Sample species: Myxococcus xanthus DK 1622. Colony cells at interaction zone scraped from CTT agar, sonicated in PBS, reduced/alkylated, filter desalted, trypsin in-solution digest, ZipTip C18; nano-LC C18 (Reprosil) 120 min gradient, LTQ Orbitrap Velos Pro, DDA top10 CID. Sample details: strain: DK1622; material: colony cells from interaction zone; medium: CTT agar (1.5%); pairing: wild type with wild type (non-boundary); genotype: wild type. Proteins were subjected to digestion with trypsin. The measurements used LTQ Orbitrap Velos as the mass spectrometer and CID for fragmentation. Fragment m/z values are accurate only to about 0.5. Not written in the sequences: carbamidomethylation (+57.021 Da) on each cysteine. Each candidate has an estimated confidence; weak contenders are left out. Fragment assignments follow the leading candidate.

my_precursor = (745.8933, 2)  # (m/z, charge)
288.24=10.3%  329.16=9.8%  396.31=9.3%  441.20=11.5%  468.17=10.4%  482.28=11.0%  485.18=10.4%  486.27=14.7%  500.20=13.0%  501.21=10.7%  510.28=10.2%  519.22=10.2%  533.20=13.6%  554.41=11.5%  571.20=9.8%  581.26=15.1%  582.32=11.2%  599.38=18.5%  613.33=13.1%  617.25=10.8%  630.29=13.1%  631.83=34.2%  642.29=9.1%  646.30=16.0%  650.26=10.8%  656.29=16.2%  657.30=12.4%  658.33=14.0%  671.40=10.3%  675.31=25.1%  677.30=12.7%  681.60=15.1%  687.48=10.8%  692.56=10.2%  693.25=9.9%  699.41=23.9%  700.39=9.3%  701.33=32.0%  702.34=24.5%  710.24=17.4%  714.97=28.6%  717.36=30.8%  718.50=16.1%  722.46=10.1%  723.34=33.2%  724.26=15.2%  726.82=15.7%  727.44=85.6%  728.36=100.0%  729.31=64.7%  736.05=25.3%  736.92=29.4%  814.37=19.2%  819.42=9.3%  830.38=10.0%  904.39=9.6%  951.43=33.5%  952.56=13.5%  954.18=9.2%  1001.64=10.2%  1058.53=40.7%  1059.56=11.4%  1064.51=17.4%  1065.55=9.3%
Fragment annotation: 329.16 y3, 482.28 y5-H2O, 500.20 y5, 631.83 y12++, 677.30 b6, 699.41 y7, 700.39 y7 isotope, 736.92 prec-H2O++, 814.37 y8, 951.43 y9, 952.56 y9 isotope, 1064.51 y10, 1065.55 y10 isotope
Putative peptide: VEVVLHDAQGNPGR - 99%
Mods: none | Formula: C63H103N21O21 | Calculated monoisotopic mass: 1489.7637 Da | Matched intensity: 20% | Backbone bonds with an ion: 7 of 13 | Protein: Malto-oligosyltrehalose trehalohydrolase (treZ, Q1DEW3) | Residues: 41-54 | Measured neutral mass: 1489.772 Da | Order taken from the database: V1-E2, A8-Q9, G10-N11, P12-R14